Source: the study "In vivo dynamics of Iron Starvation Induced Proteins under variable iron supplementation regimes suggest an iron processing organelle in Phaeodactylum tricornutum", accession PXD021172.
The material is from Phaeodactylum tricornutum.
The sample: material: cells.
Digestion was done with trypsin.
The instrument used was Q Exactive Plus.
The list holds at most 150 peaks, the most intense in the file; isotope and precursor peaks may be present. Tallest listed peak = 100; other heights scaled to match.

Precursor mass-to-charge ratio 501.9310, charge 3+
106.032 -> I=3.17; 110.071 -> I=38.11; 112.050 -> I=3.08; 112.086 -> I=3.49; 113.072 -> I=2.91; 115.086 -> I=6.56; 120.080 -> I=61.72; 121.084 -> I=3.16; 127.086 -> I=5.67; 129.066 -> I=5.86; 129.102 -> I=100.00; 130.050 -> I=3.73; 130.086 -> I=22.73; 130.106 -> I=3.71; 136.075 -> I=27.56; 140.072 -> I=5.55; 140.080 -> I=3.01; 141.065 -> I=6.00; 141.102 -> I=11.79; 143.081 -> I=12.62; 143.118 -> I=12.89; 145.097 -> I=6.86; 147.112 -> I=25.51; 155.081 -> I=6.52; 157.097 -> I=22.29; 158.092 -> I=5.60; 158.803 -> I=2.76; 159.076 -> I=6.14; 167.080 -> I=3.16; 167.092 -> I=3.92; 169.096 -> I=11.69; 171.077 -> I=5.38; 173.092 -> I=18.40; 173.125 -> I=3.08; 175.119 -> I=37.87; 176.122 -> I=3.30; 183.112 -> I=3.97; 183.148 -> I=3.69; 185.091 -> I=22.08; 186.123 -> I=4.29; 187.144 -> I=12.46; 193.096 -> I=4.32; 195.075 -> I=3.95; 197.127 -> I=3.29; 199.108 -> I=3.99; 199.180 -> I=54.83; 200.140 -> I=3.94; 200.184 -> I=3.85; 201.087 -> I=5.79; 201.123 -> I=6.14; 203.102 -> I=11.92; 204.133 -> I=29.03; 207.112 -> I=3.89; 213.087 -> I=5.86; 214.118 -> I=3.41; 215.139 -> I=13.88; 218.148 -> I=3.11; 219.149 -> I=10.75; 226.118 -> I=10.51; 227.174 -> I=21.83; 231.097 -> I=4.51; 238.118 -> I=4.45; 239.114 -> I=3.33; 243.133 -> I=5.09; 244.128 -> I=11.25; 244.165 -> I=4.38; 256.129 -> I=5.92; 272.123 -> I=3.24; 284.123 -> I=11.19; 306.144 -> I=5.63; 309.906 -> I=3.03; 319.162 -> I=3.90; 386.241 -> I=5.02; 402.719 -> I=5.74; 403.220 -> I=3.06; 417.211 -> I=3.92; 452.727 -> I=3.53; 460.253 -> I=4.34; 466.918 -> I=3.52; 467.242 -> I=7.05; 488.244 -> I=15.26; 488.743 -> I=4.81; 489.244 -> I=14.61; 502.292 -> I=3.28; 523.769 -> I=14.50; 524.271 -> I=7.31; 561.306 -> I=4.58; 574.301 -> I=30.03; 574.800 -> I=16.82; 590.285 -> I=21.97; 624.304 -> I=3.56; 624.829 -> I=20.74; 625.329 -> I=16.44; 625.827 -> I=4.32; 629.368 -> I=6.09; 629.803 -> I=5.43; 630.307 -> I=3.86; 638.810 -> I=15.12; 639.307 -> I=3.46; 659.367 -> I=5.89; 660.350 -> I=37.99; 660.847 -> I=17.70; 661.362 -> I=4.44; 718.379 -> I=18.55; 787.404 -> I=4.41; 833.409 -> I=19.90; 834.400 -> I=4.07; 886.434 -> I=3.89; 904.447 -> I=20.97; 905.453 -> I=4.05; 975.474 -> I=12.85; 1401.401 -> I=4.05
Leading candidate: SPATTLETSRPSTR
Conf.: near certain
Bonds covered: 7 of 13
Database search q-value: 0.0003
From protein: Ketoreductase domain-containing protein (PTTT1_LOCUS50457, A0A8J9TMW8)
Position in protein: 5-18
Observed mass: 1502.771 Da
Order taken from the database: S1-P2, T5-L6, T8-R10, P11-T13
Marked peaks: 660.350 = y_12++; 175.119 = y_1; 574.301 = y_10++; 157.097 = a_2; 185.091 = b_2; 624.829 = y_11++; 660.847 = y_12++ 13C; 574.800 = y_10++ 13C; 625.329 = y_11++ 13C; 467.242 = y_8++; 256.129 = b_3; 402.719 = y_7++; 158.092 = y_1-NH3; 238.118 = b_3-H2O; 787.404 = y_7-NH3; 460.253 = y_4; 625.827 = y_11++ 13C2; 112.086 = immonium R-NH3; 176.122 = y_1 13C; 167.080 = b_2-H2O; 403.220 = y_7++ 13C